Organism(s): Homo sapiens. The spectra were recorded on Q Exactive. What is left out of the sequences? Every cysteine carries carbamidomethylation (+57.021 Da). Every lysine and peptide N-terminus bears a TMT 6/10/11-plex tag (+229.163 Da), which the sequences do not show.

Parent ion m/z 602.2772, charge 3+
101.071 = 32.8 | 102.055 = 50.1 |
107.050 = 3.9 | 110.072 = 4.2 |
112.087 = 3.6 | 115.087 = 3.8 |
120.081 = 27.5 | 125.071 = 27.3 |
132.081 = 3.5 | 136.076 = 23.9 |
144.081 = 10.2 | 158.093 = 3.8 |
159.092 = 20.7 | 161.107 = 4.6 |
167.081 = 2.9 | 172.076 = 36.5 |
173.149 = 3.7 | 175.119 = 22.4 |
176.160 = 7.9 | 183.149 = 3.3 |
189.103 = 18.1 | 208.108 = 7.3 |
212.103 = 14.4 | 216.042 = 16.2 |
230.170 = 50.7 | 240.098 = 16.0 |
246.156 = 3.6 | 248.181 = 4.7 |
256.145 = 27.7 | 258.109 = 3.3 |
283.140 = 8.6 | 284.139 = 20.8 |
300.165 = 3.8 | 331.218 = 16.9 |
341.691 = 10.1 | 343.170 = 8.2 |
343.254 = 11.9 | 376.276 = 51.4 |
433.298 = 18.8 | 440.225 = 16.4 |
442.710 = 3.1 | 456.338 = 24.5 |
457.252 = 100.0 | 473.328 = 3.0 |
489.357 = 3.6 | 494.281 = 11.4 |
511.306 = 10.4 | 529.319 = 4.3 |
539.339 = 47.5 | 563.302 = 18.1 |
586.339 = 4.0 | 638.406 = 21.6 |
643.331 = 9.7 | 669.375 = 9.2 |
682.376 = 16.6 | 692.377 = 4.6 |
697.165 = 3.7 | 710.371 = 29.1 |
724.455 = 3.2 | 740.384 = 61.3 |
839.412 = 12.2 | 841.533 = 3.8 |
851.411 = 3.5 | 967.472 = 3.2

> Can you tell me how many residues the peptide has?
12 residues long.

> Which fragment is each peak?
| m/z | ion |
|---|---|
| 175.119 | y1 |
| 246.156 | y2 |
| 457.252 | y4 |
| 643.331 | y5 |
| 740.384 | y6 |
| 331.218 | b1 |
| 494.281 | b2 |
| 158.093 | y1-NH3 |
| 343.170 | y3-NH3 |
| 440.225 | y4-NH3 |
| 851.411 | y7-NH3 |
| 563.302 | b3-H3PO4 |
| 710.371 | b4-H3PO4 |
| 839.412 | b5-H3PO4 |
| 967.472 | b6-H3PO4 |
| 283.140 | internal PNA |
| 101.071 | imm(Q) |
| 102.055 | imm(E) |
| 112.087 | imm(R-NH3) |
| 120.081 | imm(F) |
| 136.076 | imm(Y) |
| 159.092 | imm(W) |
| 230.170 | intact tag |

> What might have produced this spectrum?
TYS(ph)FEQPWPNAR (high, 99%)

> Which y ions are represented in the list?
y1, y2, y4, y5 and y6.

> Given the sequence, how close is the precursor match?
Calculation gives m/z 602.2801, hence an error of -4.8 ppm.

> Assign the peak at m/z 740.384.
m/z: 740.384 | Ion: y6 | Description: the last 6 residues (PWPNAR), charge 1+

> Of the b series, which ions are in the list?
b1 and b2.